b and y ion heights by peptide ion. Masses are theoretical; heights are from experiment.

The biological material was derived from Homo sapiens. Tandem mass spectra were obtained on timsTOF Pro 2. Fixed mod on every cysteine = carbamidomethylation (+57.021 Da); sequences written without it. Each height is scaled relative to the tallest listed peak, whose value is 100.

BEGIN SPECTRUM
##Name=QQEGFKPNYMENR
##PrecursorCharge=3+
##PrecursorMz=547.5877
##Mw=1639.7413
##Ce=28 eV
692.819(100) <y(11)²⁺>
712.308(69) <y(5)>
462.206(54) <y(7)²⁺>
628.298(51) <y(10)²⁺>
826.351(49) <y(6)>
418.204(47) <y(3)>
549.245(46) <y(4)>
599.787(38) <y(9)²⁺>
923.404(33) <y(7)>
526.253(32) <y(8)²⁺>
257.124(32) <b(2)>
289.162(21) <y(2)>
1092.511(3) <b(9)>
END SPECTRUM

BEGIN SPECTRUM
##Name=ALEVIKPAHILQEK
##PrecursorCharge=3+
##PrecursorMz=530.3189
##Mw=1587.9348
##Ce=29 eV
702.914(100) <y(12)²⁺>
935.531(90) <y(8)>
314.171(54) <b(3)>
276.155(48) <y(2)>
630.382(41) <y(5)>
384.224(39) <y(6)²⁺>
419.743(36) <y(7)²⁺>
588.859(31) <y(10)²⁺>
536.829(31) <b(10)²⁺>
638.393(31) <y(11)²⁺>
517.298(30) <y(4)>
1063.626(29) <y(9)>
468.269(26) <y(8)²⁺>
838.478(25) <y(7)>
959.567(23) <b(9)>
413.239(21) <b(4)>
759.456(20) <y(13)²⁺>
1072.651(19) <b(10)>
532.317(17) <y(9)²⁺>
767.441(15) <y(6)>
654.419(14) <b(6)>
END SPECTRUM

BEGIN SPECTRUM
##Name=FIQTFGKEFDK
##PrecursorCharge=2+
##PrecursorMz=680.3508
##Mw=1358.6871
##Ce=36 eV
971.483(100) <y(8)>
1213.589(91) <b(10)>
261.160(87) <b(2)>
951.493(78) <b(8)>
666.346(71) <y(5)>
409.208(67) <y(3)>
1099.542(67) <y(9)>
262.140(66) <y(2)>
538.251(65) <y(4)>
870.436(56) <y(7)>
723.367(54) <y(6)>
389.218(41) <b(3)>
END SPECTRUM

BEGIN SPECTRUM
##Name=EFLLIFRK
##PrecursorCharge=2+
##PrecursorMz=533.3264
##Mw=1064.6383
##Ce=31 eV
450.282(100) <y(3)>
676.450(80) <y(5)>
789.535(64) <y(6)>
303.214(59) <y(2)>
563.366(56) <y(4)>
277.118(56) <b(2)>
936.603(51) <y(7)>
919.540(25) <b(7)>
END SPECTRUM